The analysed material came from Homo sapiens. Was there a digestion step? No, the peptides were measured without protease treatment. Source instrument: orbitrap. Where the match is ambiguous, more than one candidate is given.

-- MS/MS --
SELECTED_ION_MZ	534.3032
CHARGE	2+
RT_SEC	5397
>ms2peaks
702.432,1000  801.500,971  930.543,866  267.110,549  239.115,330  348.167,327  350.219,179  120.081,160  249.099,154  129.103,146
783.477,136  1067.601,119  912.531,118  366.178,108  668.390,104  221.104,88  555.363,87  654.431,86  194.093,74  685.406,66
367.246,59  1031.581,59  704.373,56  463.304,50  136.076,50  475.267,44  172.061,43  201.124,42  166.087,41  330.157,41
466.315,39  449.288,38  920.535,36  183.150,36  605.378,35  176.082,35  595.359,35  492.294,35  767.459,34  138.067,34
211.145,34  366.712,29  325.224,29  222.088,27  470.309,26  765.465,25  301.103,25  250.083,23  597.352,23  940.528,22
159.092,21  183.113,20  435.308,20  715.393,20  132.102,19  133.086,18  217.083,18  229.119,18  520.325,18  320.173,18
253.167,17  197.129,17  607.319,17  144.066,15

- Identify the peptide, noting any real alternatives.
  HEVPLRIGF
Conf.: very strong, 99%
Lower-ranked matches: none in contention

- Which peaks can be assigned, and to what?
  120.081 = F immonium; 166.087 = y1; 183.150 = internal PL-CO; 197.129 = internal VP; 201.124 = internal EV-CO; 211.145 = internal PL; 229.119 = internal EV; 239.115 = a2; 249.099 = b2-H2O; 267.110 = b2; 348.167 = b3-H2O; 366.178 = b3; 366.712 = b6^2+; 367.246 = internal PLR; 466.315 = internal VPLR; 475.267 = y4-NH3; 492.294 = y4; 605.378 = y5; 685.406 = y6-NH3; 702.432 = y6; 715.393 = b6-NH3; 801.500 = y7; 912.531 = y8-H2O; 930.543 = y8; 1067.601 = parent

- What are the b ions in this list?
  b2, b3 and b6.

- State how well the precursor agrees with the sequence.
  That is an error of -0.5 ppm, since the calculated m/z is 534.3035.

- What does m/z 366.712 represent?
  m/z 366.712 is identified as b6^2+, representing the first 6 residues (HEVPLR), charge 2+.

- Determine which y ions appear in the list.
  y1, y4, y5, y6, y7 and y8.